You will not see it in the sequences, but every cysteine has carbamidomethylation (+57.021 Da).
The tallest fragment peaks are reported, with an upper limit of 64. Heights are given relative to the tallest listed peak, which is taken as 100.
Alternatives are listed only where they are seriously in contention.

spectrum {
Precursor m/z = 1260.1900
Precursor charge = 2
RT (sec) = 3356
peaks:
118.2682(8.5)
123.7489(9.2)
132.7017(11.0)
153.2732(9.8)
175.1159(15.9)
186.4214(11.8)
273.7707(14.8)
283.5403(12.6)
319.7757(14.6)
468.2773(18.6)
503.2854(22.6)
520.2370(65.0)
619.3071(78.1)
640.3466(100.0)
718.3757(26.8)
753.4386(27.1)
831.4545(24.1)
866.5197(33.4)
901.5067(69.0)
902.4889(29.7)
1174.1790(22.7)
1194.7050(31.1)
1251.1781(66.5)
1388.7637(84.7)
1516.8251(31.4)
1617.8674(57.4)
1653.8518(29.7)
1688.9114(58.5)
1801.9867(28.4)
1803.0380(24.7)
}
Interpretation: GDYLAVVLATQGHTQVLIHQLSR
P(correct): 99%
Monoisotopic mass: 2518.3656 Da; Error: -0.1 ppm; Backbone bonds with an ion: 14 of 22; Protein match: Ribosome biogenesis protein BOP1 (BOP1, Q14137); Location: 546-568; Taxon: Homo sapiens; Precursor neutral mass: 2518.365 Da
Fragment matches: 175.1159: y1, 503.2854: y4, 640.3466: y5, 753.4386: y6, 866.5197: y7, 1194.7050: y10, 1388.7637: y12, 1516.8251: y13, 1617.8674: y14, 1688.9114: y15, 1801.9867: y16, 901.5067: y16 2+, 1174.1790: y21 2+, 520.2370: b5, 619.3071: b6, 718.3757: b7, 831.4545: b8, 902.4889: b9, 1653.8518: b16, 1251.1781: precursor-H2O 2+

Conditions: Sample species: Homo sapiens. Peptides were produced with trypsin as the protease. The fragmentation method was HCD.